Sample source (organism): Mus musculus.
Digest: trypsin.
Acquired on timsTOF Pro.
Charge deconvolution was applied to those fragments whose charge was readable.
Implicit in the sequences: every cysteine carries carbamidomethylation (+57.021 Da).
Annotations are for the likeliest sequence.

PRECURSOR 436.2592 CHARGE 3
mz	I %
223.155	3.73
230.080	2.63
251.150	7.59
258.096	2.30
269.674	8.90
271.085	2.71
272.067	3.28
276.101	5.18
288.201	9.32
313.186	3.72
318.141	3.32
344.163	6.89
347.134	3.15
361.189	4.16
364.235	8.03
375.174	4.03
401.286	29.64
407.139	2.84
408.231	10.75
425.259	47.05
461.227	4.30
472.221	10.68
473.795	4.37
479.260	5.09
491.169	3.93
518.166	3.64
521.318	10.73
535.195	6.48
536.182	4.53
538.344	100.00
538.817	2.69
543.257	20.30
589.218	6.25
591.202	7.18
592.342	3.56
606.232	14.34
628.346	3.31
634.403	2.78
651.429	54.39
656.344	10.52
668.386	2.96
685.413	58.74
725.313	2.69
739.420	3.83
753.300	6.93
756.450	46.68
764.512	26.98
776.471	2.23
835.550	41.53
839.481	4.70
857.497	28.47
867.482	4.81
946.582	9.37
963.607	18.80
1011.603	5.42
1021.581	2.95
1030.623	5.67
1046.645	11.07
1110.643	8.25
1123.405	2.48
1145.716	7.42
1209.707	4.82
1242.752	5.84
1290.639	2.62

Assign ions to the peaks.
288.20 y2, 401.29 y3, 538.34 y4, 269.67 y4++, 651.43 y5, 764.51 y6, 835.55 y7, 963.61 y8, 1110.64 y9, 1209.71 y10, 344.16 b3, 472.22 b4, 543.26 b5, 656.34 b6, 521.32 y4-NH3, 634.40 y5-NH3, 946.58 y8-NH3, 473.80 y8-NH3++, 1046.65 y9-CH4SO, 1145.72 y10-CH4SO, 479.26 b5-CH4SO, 592.34 b6-CH4SO, 628.35 a6, 223.16 int(LH-CO), 251.15 int(LH), 276.10 int(M[Oxidation]Q), 313.19 int(QAL), 364.24 int(LLH)

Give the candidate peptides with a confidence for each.
PVM[Oxidation]QALLHIIR - 0.99

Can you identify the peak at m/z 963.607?
m/z 963.607 is due to y8, that is, the last 8 residues (QALLHIIR), charge 1+.